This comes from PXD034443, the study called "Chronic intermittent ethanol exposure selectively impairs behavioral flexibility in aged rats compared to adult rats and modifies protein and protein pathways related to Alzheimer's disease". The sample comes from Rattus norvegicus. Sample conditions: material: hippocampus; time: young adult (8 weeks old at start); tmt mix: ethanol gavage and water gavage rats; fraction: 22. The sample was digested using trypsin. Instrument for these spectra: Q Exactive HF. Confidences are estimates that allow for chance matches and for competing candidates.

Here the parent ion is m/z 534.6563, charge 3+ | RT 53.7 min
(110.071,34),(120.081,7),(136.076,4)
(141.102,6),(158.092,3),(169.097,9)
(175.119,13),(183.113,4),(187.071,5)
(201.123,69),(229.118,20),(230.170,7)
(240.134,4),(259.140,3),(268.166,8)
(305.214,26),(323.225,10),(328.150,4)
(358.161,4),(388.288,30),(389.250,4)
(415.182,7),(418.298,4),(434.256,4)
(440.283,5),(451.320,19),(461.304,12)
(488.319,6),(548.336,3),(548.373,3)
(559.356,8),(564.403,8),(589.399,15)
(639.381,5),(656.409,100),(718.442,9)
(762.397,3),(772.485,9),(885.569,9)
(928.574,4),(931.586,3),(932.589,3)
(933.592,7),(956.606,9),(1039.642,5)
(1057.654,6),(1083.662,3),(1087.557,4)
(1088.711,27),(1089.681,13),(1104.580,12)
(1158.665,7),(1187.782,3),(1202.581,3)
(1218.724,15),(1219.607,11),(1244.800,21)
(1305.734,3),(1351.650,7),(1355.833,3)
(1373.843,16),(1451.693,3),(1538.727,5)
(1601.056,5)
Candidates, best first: {"DLEGVK[TMTpro]PAVLTR": 0.99}
Mass error: -0.1 ppm; Bond coverage: 9 of 11; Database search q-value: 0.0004; Residues whose order the peaks leave open: D1-L2, L10-T11
Peak annotations:
* 175.119 = y1 +R
* 389.250 = y3 +LT
* 488.319 = y4 +V
* 559.356 = y5 +A
* 656.409 = y6 +P
* 1088.711 = y7 +K[TMTpro]
* 1187.782 = y8 +V
* 1244.800 = y9 +G
* 1373.843 = y10 +E
* 229.118 = b2 +DL
* 358.161 = b3 +E
* 415.182 = b4 +G
* 158.092 = y1-NH3
* 259.140 = y2-NH3
* 639.381 = y6-NH3
* 1355.833 = y10-H2O
* 201.123 = a2
* 141.102 = internal-PA-CO
* 169.097 = internal-PA
* 187.071 = internal-EG
* 268.166 = internal-PAV
* 589.399 = internal-GVK[TMTpro]
* 718.442 = internal-EGVK[TMTpro]
* 305.214 = whole tag